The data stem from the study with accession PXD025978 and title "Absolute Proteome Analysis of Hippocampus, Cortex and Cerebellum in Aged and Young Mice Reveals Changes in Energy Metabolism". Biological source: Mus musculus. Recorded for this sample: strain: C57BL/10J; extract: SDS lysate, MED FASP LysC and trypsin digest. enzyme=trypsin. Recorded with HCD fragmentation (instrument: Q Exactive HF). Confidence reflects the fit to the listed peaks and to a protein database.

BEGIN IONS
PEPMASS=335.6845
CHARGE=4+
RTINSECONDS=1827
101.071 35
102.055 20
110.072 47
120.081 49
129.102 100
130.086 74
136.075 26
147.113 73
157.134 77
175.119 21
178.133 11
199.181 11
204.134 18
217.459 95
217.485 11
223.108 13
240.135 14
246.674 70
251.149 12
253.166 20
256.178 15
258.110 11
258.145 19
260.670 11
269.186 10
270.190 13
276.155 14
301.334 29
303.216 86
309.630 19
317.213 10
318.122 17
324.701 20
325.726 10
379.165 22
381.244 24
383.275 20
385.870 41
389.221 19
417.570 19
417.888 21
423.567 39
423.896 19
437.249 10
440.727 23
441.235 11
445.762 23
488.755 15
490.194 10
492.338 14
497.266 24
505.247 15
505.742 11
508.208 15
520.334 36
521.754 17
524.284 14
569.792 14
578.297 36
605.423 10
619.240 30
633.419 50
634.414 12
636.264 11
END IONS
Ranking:
#1 ALLRLHQECEK | confident
Modifications: none
Elemental formula: C57H98N18O17S
Precursor mass error: +0.8 ppm
Intensity explained: 45%
Bonds covered: 8 of 10
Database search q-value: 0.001
Protein match: Heat shock protein 105 kDa (Hsph1, Q61699)
Protein positions: 262-272
Protein's organism: Mus musculus
Neutral mass: 1338.709 Da
What each peak is: 101.071 = imm. Q; 102.055 = imm. E; 110.072 = imm. H; 129.102 = y_1-H2O; 130.086 = y_1-NH3; 147.113 = y_1; 157.134 = a_2; 258.145 = y_2-H2O; 276.155 = y_2; 309.630 = y_5-H2O^2; 379.165 = y_3; 383.275 = internal LLR; 385.870 = y_9^3; 423.567 = y_10^3; 490.194 = y_4-H2O; 508.208 = y_4; 520.334 = internal LRLH; 521.754 = y_8^2; 569.792 = y_9-NH3^2; 578.297 = y_9^2; 619.240 = y_5-NH3; 636.264 = y_5